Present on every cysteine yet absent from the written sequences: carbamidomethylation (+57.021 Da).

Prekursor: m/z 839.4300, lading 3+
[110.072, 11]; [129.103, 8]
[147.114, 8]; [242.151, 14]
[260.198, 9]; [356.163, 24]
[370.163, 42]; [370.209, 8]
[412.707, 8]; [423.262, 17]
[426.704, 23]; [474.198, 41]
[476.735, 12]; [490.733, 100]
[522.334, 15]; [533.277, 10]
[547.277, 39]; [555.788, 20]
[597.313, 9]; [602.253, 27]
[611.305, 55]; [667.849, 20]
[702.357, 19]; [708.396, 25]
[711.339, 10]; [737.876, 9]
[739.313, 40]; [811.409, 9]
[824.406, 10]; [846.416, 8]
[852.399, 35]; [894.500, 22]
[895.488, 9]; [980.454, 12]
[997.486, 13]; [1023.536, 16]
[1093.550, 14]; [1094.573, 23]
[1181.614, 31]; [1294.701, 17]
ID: DRSDQHIQLQLSAESVGEVYIK picked at isotope +1
Estimated confidence: 90%
Close rivals: -
Explained intensity: 88%
Cleavages seen: 16 of 21
Neutral mass: 2515.268 Da (M+1 peak)
Annotation: 110.072 = immonium H, 129.103 = y1-H2O, 147.114 = y1, 242.151 = int. IQ, 260.198 = y2, 370.163 = b6++, 370.209 = int. QLQ, 423.262 = y3, 426.704 = b7++, 474.198 = b4, 490.733 = b8++, 522.334 = y4, 547.277 = b9++, 602.253 = b5, 611.305 = b10++, 667.849 = b11++, 702.357 = b12-H2O++, 708.396 = y6, 737.876 = b13-H2O++, 739.313 = b6, 811.409 = b14++, 824.406 = a7, 846.416 = b15-NH3++, 852.399 = b7, 894.500 = y8, 980.454 = b8, 997.486 = b18++, 1023.536 = y9, 1093.550 = b9, 1094.573 = y10, 1181.614 = y11, 1294.701 = y12

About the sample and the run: Derived from Homo sapiens. Enzyme: trypsin. Fragmented by HCD.